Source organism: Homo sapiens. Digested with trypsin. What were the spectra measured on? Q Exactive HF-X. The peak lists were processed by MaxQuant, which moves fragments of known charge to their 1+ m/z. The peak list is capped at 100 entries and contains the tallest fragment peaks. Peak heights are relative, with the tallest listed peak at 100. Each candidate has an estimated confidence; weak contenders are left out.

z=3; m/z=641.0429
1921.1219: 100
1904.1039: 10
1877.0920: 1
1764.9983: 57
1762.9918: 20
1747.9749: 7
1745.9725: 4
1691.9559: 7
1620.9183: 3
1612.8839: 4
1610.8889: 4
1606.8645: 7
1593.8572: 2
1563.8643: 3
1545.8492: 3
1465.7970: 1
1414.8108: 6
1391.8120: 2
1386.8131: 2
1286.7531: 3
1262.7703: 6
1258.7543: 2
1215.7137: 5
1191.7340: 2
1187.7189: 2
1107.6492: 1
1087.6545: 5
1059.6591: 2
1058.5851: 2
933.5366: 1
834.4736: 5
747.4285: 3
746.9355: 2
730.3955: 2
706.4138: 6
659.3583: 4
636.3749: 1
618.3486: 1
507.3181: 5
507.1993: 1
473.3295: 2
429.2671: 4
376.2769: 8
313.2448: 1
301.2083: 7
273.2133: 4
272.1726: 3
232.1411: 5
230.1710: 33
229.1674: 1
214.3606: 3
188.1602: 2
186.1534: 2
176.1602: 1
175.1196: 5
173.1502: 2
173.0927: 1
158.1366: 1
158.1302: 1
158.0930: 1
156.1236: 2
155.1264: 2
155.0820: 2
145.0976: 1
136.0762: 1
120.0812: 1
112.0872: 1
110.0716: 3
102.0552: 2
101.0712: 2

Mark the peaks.
1921.1219 prec, 230.1710 cleaved tag, 376.2769 y1, 301.2083 b1, 1414.8108 b9, 1262.7703 y7, 706.4138 y4, 507.3181 y2, 1215.7137 b7, 1087.6545 b6, 834.4736 y5, 273.2133 a1, 429.2671 b2, 659.3583 b4, 1286.7531 b8, 1620.9183 y10, 1545.8492 b10, 1187.7189 a7, 1258.7543 a8, 1191.7340 y6, 1386.8131 a9, 730.3955 b5, 1391.8120 y8, 101.0712 Imm-Q, 102.0552 Imm-E, 1059.6591 a6, 746.9355 y9^2, 618.3486 y3-NH3

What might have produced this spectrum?
- [TMT6plex]-AQTEAK[TMT6plex]QAQMK[TMT6plex] 0.99

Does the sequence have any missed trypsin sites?
Yes, 1: after K6.

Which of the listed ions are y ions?
y1, y2, y4, y5, y6, y7, y8, y9 and y10.

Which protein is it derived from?
Structural maintenance of chromosomes protein 2 (SMC2, O95347), residues 412 to 422.

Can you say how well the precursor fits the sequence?
m/z (calc) = 641.0430; error = -0.1 ppm.